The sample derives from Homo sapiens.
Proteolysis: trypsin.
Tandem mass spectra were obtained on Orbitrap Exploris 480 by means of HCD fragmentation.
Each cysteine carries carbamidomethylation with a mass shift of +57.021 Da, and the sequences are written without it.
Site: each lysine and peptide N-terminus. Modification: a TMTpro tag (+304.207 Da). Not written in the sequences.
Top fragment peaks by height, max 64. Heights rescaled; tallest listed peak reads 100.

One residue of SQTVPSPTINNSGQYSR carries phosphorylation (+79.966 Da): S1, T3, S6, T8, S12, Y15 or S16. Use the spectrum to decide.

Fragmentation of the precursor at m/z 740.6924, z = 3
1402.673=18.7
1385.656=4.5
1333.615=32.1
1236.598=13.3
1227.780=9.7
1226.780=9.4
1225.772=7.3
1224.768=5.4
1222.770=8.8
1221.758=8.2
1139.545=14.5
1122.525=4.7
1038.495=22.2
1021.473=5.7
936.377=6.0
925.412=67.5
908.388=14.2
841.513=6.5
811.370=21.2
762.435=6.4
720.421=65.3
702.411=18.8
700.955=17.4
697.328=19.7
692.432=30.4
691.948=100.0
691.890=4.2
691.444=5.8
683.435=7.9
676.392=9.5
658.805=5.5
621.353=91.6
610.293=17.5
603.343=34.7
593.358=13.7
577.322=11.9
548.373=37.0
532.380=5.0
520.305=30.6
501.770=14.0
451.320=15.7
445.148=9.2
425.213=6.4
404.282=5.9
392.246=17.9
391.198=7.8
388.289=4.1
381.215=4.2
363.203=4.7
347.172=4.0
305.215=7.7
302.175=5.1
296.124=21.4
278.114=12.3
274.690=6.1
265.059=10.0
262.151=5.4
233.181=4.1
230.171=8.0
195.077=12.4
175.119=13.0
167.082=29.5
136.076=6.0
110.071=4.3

The site of modification is S6; the peptide is SQTVPS[+79.9663]PTINNSGQYSR. ion(s): y10 at 1139.545 and y11 at 1236.598 | fits: S6 | does not fit: T8. Checked against b3 at 621.353 and b4 at 720.421: S6 fits, no fit for T3. A fit to b2 at 520.305, b3 at 621.353 and b4 at 720.421 is obtained with S6 and not with S1.

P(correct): 99%
Identified fragments:
m/z 175.12: y1
m/z 262.15: y2
m/z 425.21: y3
m/z 610.29: y5
m/z 697.33: y6
m/z 811.37: y7
m/z 925.41: y8
m/z 1038.50: y9
m/z 1139.55: y10
m/z 1236.60: y11
m/z 392.25: b1
m/z 520.31: b2
m/z 621.35: b3
m/z 720.42: b4
m/z 908.39: y8-NH3
m/z 1021.47: y9-NH3
m/z 1122.53: y10-NH3
m/z 1402.67: y13-H3PO4
m/z 603.34: b3-H2O
m/z 702.41: b4-H2O
m/z 593.36: a3
m/z 265.06: internal-PS[+79.9663]
m/z 136.08: imm. Y
m/z 305.22: intact tag